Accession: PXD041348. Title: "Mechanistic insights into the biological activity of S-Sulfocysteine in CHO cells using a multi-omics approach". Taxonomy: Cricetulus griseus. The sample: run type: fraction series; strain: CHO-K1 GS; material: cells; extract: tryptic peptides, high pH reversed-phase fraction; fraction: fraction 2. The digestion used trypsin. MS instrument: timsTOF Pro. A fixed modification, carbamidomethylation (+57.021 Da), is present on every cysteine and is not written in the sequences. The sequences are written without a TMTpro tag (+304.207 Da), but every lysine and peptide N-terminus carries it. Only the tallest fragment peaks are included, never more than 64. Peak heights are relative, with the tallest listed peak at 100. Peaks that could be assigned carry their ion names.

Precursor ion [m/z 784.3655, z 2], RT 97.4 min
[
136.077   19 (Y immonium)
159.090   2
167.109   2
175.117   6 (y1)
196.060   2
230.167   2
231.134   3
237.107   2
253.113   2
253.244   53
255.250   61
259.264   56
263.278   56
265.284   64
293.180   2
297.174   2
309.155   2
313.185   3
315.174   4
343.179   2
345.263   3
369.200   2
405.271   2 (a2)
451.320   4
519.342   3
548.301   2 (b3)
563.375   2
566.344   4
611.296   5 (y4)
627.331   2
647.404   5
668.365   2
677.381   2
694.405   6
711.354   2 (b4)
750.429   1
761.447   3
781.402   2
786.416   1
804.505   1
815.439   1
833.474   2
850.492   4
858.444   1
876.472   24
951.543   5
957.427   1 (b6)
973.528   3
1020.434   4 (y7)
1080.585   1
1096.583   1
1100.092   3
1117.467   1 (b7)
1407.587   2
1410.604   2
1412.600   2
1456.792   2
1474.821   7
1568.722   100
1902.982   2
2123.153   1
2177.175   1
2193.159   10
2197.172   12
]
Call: GADYMDCLYR
Confidence in the match: 90%
Molecular formula: C61[13C]7H103N15[15N]2O21S2
Theoretical neutral mass: 1566.7131 Da
Precursor mass error: +2.1 ppm
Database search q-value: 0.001